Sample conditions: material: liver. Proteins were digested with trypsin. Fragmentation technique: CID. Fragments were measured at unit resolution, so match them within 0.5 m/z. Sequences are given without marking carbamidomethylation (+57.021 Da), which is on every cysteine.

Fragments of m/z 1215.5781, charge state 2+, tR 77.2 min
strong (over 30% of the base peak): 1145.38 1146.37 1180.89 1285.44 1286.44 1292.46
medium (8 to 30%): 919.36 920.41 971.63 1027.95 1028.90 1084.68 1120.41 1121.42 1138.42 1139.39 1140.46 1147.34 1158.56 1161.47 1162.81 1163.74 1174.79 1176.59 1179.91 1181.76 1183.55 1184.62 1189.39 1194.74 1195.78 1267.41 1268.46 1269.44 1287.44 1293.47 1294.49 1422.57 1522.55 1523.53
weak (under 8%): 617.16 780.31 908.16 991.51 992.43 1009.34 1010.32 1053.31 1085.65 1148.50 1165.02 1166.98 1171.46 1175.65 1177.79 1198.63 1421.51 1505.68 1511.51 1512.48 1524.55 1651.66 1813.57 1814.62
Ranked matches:
#1 DFLLGAYQTEFPEGPTEQLM[Oxidation]K (99%)
Mods: oxidation on M20
Formula: C110H164N24O36S
Calculated monoisotopic mass: 2429.1461 Da
Mass error: -1.8 ppm
Matched intensity: 57%
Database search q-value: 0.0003
Residues whose order the peaks leave open: D1-F2, G5-A6, P12-E13, G14-K21
Fragment matches: y10 at 1145.38, y10 M+1 at 1146.37, b11 at 1285.44, b11 M+1 at 1286.44, y11 at 1292.46, y11 M+1 at 1293.47, b11-NH3 at 1268.46, y8 at 919.36, b11-H2O at 1267.41, b10 at 1138.42, y8 M+1 at 920.41, b10-H2O at 1120.41, y18++ at 1027.95, y13 at 1522.55, y19++ at 1084.68, b11-NH3 M+1 at 1269.44, y17++ at 971.63, b9 at 1009.34, y15 M+1 at 1814.62, y12 at 1421.51, b7 at 780.31, b13 M+1 at 1512.48, b9 M+1 at 1010.32, y13-NH3 at 1505.68, b6 at 617.16, b13 at 1511.51, y15 at 1813.57